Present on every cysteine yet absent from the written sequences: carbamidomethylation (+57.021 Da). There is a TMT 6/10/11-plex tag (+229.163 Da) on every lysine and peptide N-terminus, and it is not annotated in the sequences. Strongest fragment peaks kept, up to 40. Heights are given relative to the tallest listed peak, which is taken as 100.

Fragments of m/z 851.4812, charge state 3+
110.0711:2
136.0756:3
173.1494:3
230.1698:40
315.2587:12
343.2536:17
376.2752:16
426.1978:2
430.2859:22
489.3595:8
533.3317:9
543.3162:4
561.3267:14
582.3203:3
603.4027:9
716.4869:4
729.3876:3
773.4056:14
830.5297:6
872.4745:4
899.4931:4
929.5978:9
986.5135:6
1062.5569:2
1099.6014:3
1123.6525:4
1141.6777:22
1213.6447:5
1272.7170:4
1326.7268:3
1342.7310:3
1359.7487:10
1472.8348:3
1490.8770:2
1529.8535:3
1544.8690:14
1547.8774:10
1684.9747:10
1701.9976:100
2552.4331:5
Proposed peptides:
  HSQFIGYPITLYLEKER [weak]
  HSQFLGYPITLYLEKER [very weak]
I/L variants: identical fragment masses.
Measured neutral mass: 2551.422 Da
Fragment assignments for the leading candidate:
110.0711:2 = Imm-H
136.0756:3 = Imm-Y
173.1494:3 = n/a
230.1698:40 = intact tag
315.2587:12 = n/a
343.2536:17 = n/a
376.2752:16 = n/a
426.1978:2 = n/a
430.2859:22 = n/a
489.3595:8 = n/a
533.3317:9 = n/a
543.3162:4 = n/a
561.3267:14 = n/a
582.3203:3 = b3
603.4027:9 = n/a
716.4869:4 = n/a
729.3876:3 = b4
773.4056:14 = n/a
830.5297:6 = n/a
872.4745:4 = n/a
899.4931:4 = b6
929.5978:9 = n/a
986.5135:6 = n/a
1062.5569:2 = b7
1099.6014:3 = n/a
1123.6525:4 = n/a
1141.6777:22 = n/a
1213.6447:5 = n/a
1272.7170:4 = n/a
1326.7268:3 = n/a
1342.7310:3 = n/a
1359.7487:10 = n/a
1472.8348:3 = n/a
1490.8770:2 = y10
1529.8535:3 = n/a
1544.8690:14 = n/a
1547.8774:10 = n/a
1684.9747:10 = n/a
1701.9976:100 = n/a
2552.4331:5 = prec

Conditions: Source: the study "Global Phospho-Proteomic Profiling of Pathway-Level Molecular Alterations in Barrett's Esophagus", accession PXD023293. Taxon: Homo sapiens. Recorded for this sample: material: esophageal biopsy; multiplexed: Barrett's esophagus, paired adjacent normal and non-Barrett's control biopsies. Protease for the digest: trypsin. The instrument used was Q Exactive HF-X. Fragments with a clear isotope pattern were recalculated as singly charged ions.